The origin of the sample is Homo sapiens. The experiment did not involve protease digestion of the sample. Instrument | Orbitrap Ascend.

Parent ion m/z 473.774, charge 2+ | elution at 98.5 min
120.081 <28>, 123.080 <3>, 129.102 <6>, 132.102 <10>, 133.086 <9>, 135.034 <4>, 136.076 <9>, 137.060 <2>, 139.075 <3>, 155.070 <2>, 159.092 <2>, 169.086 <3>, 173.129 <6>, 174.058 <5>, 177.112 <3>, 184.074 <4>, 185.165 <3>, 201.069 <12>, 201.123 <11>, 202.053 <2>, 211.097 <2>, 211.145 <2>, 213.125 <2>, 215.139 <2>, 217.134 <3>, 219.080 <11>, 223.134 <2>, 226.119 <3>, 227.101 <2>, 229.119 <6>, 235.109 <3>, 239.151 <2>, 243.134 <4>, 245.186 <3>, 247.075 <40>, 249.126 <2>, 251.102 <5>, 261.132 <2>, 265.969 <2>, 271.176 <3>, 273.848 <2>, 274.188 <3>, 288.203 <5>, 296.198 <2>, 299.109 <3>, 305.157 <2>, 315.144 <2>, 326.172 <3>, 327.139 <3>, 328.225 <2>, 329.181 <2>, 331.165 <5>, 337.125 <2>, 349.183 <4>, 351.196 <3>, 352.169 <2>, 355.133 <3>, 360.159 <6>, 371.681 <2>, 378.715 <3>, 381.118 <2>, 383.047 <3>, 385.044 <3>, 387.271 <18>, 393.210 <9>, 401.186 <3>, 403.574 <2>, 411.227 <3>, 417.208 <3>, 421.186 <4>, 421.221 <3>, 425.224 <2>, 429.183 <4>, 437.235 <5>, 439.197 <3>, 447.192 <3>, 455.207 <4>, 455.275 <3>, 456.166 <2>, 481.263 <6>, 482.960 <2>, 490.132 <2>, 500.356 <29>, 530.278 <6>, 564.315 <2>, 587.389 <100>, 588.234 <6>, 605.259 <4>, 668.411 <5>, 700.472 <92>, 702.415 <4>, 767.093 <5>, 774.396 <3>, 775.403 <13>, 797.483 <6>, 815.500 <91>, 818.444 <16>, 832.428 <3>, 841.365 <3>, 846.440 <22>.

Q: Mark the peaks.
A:
y1+ 132.102
y2+ 288.203
y3+ 387.271
y4+ 500.356
y5+ 587.389
y6+ 700.472
y7+ 815.500
b2+ 247.075
b3+ 360.159
b4+ 447.192
y2-NH3+ 271.176
y7-H2O+ 797.483
b4-H2O+ 429.183
a2+ 219.080
internal-LS-CO 173.129
internal-LS 201.123
internal-DL 229.119

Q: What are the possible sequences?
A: MDLSIVRL
Estimated confidence: 0.99

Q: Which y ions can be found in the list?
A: y1, y2, y3, y4, y5, y6 and y7.

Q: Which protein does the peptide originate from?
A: Nuclear factor NF-kappa-B p100 subunit (NFKB2, Q00653), residues 185 to 192.

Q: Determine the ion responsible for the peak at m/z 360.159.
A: m/z 360.159 is labelled b3+, which refers to the first 3 residues (MDL), charge 1+.